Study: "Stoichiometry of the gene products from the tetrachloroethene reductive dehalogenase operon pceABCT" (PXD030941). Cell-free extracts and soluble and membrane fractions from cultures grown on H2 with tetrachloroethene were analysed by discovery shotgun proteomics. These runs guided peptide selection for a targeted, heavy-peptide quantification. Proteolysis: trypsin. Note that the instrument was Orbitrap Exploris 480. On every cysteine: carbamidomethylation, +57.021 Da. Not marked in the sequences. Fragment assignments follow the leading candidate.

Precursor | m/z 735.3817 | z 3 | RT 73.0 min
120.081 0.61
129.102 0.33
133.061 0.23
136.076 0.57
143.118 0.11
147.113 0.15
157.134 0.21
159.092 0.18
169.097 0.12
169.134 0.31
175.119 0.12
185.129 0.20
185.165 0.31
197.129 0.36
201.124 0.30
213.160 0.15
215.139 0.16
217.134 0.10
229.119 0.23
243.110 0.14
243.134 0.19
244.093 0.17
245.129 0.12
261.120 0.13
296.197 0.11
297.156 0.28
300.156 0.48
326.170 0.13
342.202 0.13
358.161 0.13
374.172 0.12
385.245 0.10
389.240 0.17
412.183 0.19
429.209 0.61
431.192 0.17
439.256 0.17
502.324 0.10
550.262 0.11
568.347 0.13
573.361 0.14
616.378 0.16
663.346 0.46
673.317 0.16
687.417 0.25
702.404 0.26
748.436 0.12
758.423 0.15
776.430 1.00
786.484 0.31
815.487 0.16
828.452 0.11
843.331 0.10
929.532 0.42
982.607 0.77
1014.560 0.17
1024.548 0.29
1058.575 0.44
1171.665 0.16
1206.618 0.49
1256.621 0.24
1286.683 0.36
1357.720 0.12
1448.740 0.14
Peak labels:
m/z 120.081: immonium F
m/z 133.061: y1
m/z 243.110: y2-H2O
m/z 244.093: y2-NH3
m/z 261.120: y2
m/z 297.156: int. PAQ
m/z 300.156: int. EGI
m/z 326.170: int. PVE
m/z 342.202: int. VEL
m/z 358.161: int. EVE
m/z 374.172: int. PFE
m/z 412.183: y4-NH3
m/z 429.209: y4
m/z 431.192: int. PFEG
m/z 439.256: int. PVEL
m/z 550.262: b5
m/z 663.346: b6
m/z 673.317: int. PFEGIE
m/z 748.436: a7
m/z 758.423: b7-H2O
m/z 776.430: b7
m/z 1206.618: b11
m/z 1448.740: b13
Best hit: SHPVELIPFEGIEVEVPAQN
Estimated confidence: fairly confident
PTMs: none
Chemical formula: C100H154N24O32
Theoretical neutral mass: 2203.1161 Da
Precursor error: +3.3 ppm
Observed mass: 2203.123 Da
Specificity: one end was not made by the enzyme